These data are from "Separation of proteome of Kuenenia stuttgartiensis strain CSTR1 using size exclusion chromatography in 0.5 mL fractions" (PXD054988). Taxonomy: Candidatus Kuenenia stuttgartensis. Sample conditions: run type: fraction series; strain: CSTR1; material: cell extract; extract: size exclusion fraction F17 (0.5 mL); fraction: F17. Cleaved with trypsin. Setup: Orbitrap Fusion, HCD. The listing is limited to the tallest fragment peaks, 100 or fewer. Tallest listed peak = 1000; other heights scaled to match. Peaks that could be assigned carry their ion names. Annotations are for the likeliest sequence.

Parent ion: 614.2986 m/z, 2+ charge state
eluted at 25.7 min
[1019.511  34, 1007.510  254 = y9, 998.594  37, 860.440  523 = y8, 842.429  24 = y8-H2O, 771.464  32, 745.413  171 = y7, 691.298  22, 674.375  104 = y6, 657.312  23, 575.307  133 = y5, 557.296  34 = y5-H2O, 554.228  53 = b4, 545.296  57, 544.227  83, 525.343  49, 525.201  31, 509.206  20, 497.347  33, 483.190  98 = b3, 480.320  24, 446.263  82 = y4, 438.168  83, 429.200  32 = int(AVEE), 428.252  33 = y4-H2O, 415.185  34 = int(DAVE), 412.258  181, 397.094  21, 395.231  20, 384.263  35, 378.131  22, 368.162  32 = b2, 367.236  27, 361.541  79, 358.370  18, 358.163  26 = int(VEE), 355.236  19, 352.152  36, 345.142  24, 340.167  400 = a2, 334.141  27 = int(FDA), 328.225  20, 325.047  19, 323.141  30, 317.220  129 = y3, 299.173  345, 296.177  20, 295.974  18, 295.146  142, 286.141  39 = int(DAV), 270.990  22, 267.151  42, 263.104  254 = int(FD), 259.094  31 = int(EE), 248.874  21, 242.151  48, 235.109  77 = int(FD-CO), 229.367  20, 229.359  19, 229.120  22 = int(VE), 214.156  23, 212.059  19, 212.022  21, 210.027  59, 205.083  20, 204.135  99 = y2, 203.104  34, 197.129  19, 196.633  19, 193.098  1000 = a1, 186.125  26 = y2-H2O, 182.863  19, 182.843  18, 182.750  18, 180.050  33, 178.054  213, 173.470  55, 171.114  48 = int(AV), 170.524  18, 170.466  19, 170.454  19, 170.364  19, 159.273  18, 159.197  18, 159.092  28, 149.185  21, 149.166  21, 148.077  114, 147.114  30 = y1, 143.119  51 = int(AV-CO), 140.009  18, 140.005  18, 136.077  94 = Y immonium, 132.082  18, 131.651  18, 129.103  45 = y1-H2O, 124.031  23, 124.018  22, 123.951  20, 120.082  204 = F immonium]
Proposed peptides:
1) (cam)-YFDAVEELGK, probability 85%
Modified residues: carbamidomethylation on the N-terminus
Molecular formula: C56H82N12O19
Intensity explained: 60%
Source protein: Carboxymuconolactone decarboxylase-like domain-containing protein (KsCSTR_20850, Q1Q2W3)
Protein positions: 20-29
Organism: Kuenenia stuttgartiensis
Observed mass: 1226.583 Da